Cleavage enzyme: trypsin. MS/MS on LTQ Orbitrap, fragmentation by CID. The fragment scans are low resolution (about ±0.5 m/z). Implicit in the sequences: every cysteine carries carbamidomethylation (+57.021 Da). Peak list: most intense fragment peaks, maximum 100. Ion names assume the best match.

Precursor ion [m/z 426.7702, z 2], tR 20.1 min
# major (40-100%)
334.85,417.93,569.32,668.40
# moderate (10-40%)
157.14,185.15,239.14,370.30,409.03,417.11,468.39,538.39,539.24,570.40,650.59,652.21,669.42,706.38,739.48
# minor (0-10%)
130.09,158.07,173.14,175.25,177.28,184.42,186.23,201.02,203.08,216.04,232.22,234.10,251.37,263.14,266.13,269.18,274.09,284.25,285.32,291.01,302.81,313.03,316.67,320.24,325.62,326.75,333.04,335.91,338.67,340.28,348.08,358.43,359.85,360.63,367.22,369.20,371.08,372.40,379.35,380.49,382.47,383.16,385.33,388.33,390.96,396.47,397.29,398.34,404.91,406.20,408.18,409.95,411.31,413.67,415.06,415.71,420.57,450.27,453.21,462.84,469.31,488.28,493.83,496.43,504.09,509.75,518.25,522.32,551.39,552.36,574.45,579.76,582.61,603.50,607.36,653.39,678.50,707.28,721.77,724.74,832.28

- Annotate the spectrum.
  y_3 +LHK = 397.29, y_4 +A = 468.39, y_5 +T = 569.32, y_6 +V = 668.40, y_6(2+) = 334.85, y_7 +A = 739.48, y_7(2+) = 370.30, b_2 +LA = 185.15, b_4 +VT = 385.33, b_7 +ALH = 706.38, y_1-NH3 = 130.09, b_4-H2O = 367.22, a_2 = 157.14, precursor-H2O(2+) = 417.93, y_3 M+1 = 398.34, y_4 M+1 = 469.31, y_5 M+1 = 570.40, y_6 M+1 = 669.42, b_7 M+1 = 707.28

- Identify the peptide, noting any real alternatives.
  LAVTALHK
Match probability: 0.99

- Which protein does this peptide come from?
  Ribonucleoside-diphosphate reductase large subunit (RNR1, O15909), residues 86 to 93.

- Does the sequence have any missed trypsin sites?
  No missed sites.

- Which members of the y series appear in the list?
  y3, y4, y5, y6 and y7.

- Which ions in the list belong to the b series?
  b2, b4 and b7.